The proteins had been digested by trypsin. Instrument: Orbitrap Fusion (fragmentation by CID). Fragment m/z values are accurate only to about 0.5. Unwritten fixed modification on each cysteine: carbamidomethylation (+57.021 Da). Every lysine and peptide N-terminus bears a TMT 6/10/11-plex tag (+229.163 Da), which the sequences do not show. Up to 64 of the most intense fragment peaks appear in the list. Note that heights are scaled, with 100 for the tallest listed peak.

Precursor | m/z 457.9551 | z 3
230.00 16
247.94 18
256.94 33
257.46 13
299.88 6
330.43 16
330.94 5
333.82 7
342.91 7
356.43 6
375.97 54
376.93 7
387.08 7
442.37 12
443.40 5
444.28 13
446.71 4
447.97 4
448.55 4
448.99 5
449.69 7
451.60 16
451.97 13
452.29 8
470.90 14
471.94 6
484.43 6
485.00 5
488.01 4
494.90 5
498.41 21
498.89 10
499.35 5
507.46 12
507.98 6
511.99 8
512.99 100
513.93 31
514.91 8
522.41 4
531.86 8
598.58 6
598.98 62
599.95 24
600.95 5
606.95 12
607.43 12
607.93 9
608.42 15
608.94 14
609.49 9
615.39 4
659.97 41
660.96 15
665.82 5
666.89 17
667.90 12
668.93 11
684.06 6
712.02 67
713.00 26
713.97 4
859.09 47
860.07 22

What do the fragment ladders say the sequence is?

Neutral mass 1370.843 Da (precursor m/z 457.9551, 3+).

From a start of water plus a proton (19.018), the y ions read from the C-terminal end:
y1 375.97: +356.95 = K(+229.16)
y2 512.99: +137.02 = H
y3 659.97: +146.98 = F
The gap from the last y ion to the whole peptide (MH+) is 711.88, which corresponds to an open gap

b series, reading in from the N-terminus, initial value a proton (1.007):
b1 342.91: +341.90 = L/I with the terminal +229.16
b2 470.90: +127.99 = Q
b3 598.98: +128.08 = Q
b4 712.02: +113.04 = L/I
b5 859.09: +147.07 = F
Beyond the last b ion, up to the whole peptide (MH+, less water): 494.75 = a gap that may be H + K(+229.16) (this step gives no order)

matched_peptide = IQQLFHK; calculated_mass = 1370.844 Da. The steps do not tell L from I, so the letters chosen there are not shown by the ladders.

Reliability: 95%
Peak labels: 512.99: y2, 712.02: b4, 598.98: b3, 375.97: y1, 859.09: b5, 659.97: y3, 256.94: y2++, 513.93: y2 isotope, 713.00: b4 isotope, 599.95: b3 isotope, 860.07: b5 isotope, 498.41: b6++, 330.43: y3++, 660.96: y3 isotope, 470.90: b2, 451.97: p-H2O+++, 376.93: y1 isotope, 387.08: y4++, 342.91: b1, 356.43: b4++